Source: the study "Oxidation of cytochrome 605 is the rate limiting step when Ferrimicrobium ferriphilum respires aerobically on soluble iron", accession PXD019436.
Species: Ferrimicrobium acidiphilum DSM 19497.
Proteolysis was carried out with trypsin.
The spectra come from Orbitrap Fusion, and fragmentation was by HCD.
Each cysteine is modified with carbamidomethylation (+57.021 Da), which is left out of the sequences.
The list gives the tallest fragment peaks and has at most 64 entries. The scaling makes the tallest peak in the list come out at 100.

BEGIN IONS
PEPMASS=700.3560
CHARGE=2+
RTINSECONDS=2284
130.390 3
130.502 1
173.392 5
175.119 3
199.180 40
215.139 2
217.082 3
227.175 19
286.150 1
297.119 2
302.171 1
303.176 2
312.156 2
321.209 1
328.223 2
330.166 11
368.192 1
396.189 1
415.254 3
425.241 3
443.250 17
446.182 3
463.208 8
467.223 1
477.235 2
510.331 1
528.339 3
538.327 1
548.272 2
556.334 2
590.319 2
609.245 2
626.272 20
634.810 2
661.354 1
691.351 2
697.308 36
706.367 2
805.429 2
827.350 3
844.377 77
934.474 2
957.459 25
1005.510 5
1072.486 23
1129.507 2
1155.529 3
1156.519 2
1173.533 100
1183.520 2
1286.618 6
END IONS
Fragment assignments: y1 = 175.12, y2 = 303.18, y3 = 463.21, y4 = 626.27, y5 = 697.31, y6 = 844.38, y7 = 957.46, y8 = 1072.49, y9 = 1173.53, y10 = 1286.62, b2 = 227.18, b3 = 328.22, b4 = 443.25, b5 = 556.33, y2-NH3 = 286.15, y3-NH3 = 446.18, y4-NH3 = 609.25, y6-NH3 = 827.35, y9-H2O = 1155.53, y9-NH3 = 1156.52, y10-H2O++ = 634.81, b4-H2O = 425.24, b5-H2O = 538.33, a2 = 199.18, a4 = 415.25, a5 = 528.34, prec-H2O++ = 691.35, internal IT = 215.14, internal TD = 217.08, internal ITD-H2O = 312.16, internal ITD = 330.17, internal TDIF = 477.24
First choice: IITDIFAYCQR
Probability: 99%
Could also be: none close
Modified residues: only the fixed ones; Calculated monoisotopic mass: 1398.6966 Da; Error: +0.6 ppm; Explained intensity: 92%; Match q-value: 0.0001; Source protein: Methylmalonyl-CoA mutase (scpA1, A0A0D8FXW3); Position in protein: 187-197; Stretches of unproven order: none